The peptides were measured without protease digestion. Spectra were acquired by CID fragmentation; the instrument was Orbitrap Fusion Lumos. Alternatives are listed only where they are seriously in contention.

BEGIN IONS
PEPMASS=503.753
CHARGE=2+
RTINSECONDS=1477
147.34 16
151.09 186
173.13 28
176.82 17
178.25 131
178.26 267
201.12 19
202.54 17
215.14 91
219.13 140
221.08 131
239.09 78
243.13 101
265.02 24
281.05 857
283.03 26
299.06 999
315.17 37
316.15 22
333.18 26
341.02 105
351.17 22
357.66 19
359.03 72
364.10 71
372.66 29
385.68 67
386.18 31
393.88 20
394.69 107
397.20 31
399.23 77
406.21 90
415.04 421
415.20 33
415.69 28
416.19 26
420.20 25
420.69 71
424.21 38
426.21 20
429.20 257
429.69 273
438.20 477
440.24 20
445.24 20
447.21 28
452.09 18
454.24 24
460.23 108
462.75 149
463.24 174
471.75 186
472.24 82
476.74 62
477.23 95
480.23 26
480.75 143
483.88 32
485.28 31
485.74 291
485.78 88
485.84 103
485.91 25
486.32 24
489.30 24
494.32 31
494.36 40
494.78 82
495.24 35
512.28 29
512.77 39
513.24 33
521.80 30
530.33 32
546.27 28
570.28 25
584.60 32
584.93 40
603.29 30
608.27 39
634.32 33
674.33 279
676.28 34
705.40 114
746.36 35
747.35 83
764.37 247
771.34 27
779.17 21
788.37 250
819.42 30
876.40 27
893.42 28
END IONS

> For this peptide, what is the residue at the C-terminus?
L/I = leucine or isoleucine.

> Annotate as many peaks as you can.
219.13,y(2)+
333.18,y(3)+
608.27,y(6)+
764.37,y(7)+
893.42,y(8)+
447.21,y(8)++
243.13,b(2)+
399.23,b(3)+
546.27,b(4)+
603.29,b(5)+
674.33,b(6)+
788.37,b(7)+
394.69,b(7)++
438.20,b(8)++
201.12,y(2)-H2O+
315.17,y(3)-H2O+
316.15,y(3)-NH3+
746.36,y(7)-H2O+
747.35,y(7)-NH3+
771.34,b(7)-NH3+
385.68,b(7)-H2O++
386.18,b(7)-NH3++
429.20,b(8)-H2O++
429.69,b(8)-NH3++
215.14,a(2)+
471.75,prec-CH4SO++
495.24,prec-NH3++

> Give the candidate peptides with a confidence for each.
LERM(+15.99)GANSL, 0.99

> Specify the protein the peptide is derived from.
Heterogeneous nuclear ribonucleoprotein M (HNRNPM, P52272), residues 568 to 576.

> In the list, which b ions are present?
b2, b3, b4, b5, b6, b7 and b8.

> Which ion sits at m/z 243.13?
The ion b(2)+ gives the peak at m/z 243.13; it corresponds to the first 2 residues (LE), charge 1+.

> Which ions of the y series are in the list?
y2, y3, y6, y7 and y8.